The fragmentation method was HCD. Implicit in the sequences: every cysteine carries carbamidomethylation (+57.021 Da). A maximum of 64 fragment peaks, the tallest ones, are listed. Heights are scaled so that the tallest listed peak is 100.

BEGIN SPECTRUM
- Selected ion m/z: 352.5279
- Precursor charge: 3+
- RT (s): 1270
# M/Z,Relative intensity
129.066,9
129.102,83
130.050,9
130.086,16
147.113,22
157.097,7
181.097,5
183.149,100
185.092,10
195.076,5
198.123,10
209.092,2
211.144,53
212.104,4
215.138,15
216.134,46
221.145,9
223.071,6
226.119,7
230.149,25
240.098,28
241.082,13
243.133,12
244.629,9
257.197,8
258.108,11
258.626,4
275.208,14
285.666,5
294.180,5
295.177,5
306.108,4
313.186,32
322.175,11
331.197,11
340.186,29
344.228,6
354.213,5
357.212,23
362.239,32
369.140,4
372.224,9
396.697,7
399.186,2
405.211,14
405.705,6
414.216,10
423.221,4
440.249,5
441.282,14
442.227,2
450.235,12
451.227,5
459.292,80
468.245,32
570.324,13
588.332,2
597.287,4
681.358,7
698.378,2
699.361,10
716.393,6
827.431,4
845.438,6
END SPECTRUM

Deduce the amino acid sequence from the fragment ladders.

At charge 3+, a precursor m/z of 352.5279 gives a neutral mass of 1054.562 Da.

From the C-terminus, the y series, with water plus one proton (19.018) as its origin:
y1 147.113: +128.095 = K
y2 275.208: +128.095 = K
y3 362.239: +87.031 = S
y4 459.292: +97.053 = P
y5 588.332: +129.040 = E
y6 716.393: +128.061 = Q
y7 845.438: +129.045 = E
What is left from the last y ion to MH+: 210.13 = perhaps L/I + P (order unknown)

From a start of one proton (1.007), the b ions read from the N-terminal end:
b2 211.144: +210.137 = perhaps L/I + P (order unknown)
b3 340.186: +129.042 = E
b4 468.245: +128.059 = Q
b5 597.287: +129.042 = E

These singly charged ions give only part of the sequence: {210.137}EQEPSKK.

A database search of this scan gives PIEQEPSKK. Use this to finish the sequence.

210.137: PI, 210.137 by calculation
The whole peptide comes to 1054.566 Da, against 1054.562 measured.

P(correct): 99%
Peak labels: 129.10 is y(1)-H2O, 130.09 is y(1)-NH3, 147.11 is y(1), 157.10 is int. PS-CO, 183.15 is a(2), 185.09 is int. PS, 198.12 is int. SK-H2O, 211.14 is b(2), 215.14 is int. IE-CO, 216.13 is int. SK, 221.15 is y(4)-H2O 2+, 230.15 is y(4) 2+, 240.10 is int. EQ-H2O, 243.13 is int. IE, 257.20 is y(2)-H2O, 258.11 is int. EQ, 275.21 is y(2), 285.67 is y(5)-H2O 2+, 295.18 is int. PSK-H2O, 313.19 is int. PSK, 322.18 is b(3)-H2O, 340.19 is b(3), 344.23 is y(3)-H2O, 362.24 is y(3), 414.22 is y(7)-H2O 2+, 423.22 is y(7) 2+, 440.25 is a(4), 441.28 is y(4)-H2O, 442.23 is int. EPSK, 450.24 is b(4)-H2O, 459.29 is y(4), 468.25 is b(4), 570.32 is y(5)-H2O, 588.33 is y(5), 597.29 is b(5), 698.38 is y(6)-H2O, 699.36 is y(6)-NH3, 716.39 is y(6), 827.43 is y(7)-H2O, 845.44 is y(7)